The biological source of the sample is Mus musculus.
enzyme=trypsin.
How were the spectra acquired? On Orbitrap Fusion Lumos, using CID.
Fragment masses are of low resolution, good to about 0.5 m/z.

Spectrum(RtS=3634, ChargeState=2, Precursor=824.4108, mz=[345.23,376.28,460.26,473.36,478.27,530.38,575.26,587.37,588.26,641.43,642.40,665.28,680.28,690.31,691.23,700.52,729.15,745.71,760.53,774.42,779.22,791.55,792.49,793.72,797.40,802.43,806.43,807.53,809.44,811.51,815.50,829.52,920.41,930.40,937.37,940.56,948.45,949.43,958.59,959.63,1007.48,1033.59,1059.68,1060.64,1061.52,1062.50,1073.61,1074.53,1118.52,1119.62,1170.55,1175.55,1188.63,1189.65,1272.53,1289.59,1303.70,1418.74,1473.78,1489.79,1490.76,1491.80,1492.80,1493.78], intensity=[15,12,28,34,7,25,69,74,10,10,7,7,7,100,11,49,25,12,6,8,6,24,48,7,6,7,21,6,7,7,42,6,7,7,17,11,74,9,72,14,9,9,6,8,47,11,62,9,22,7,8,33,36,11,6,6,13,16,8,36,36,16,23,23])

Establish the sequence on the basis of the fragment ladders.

With a charge of 2+, the precursor at m/z 824.4108 amounts to 1646.807 Da as a neutral molecule.

Stepping through the y ions from the C-terminus, beginning from water plus a proton (19.018):
y1 376.28: +357.26 = K(+229.16)
y2 473.36: +97.08 = P
y3 530.38: +57.02 = G
y4 587.37: +56.99 = G
y5 700.52: +113.15 = L/I
y6 829.52: +129.00 = E
y7 958.59: +129.07 = E
y8 1073.61: +115.02 = D
y9 1188.63: +115.02 = D
y10 1303.70: +115.07 = D
Delta (MH+ - last y): 344.11 = D with the terminal +229.16

The b ions, taken from the N-terminus, build up from a proton (1.007):
b1 345.23: +344.22 = D with the terminal +229.16
b2 460.26: +115.03 = D
b3 575.26: +115.00 = D
b4 690.31: +115.05 = D
b6 948.45: +258.14 = a mass that would fit E + E
b7 1061.52: +113.07 = L/I
b8 1118.52: +57.00 = G
b9 1175.55: +57.03 = G
b10 1272.53: +96.98 = P
Interval from the last b ion to the full peptide (MH+ less H2O): 357.27 = K(+229.16)

Calculated mass 1646.804 Da; matched peptide [TMT6plex]-DDDDEEIGGPK[TMT6plex]. The mass differences alone cannot distinguish L from I.

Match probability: 99%
Peak assignments:
- 345.23: b1+
- 376.28: y1+
- 460.26: b2+
- 473.36: y2+
- 530.38: y3+
- 575.26: b3+
- 587.37: y4+
- 588.26: y4+ M+1
- 690.31: b4+
- 691.23: b4+ M+1
- 700.52: y5+
- 811.51: y6-H2O+
- 815.50: precursor-H2O++
- 829.52: y6+
- 920.41: a6+
- 930.40: b6-H2O+
- 940.56: y7-H2O+
- 948.45: b6+
- 949.43: b6+ M+1
- 958.59: y7+
- 959.63: y7+ M+1
- 1061.52: b7+
- 1062.50: b7+ M+1
- 1073.61: y8+
- 1074.53: y8+ M+1
- 1118.52: b8+
- 1119.62: b8+ M+1
- 1170.55: y9-H2O+
- 1175.55: b9+
- 1188.63: y9+
- 1189.65: y9+ M+1
- 1272.53: b10+
- 1303.70: y10+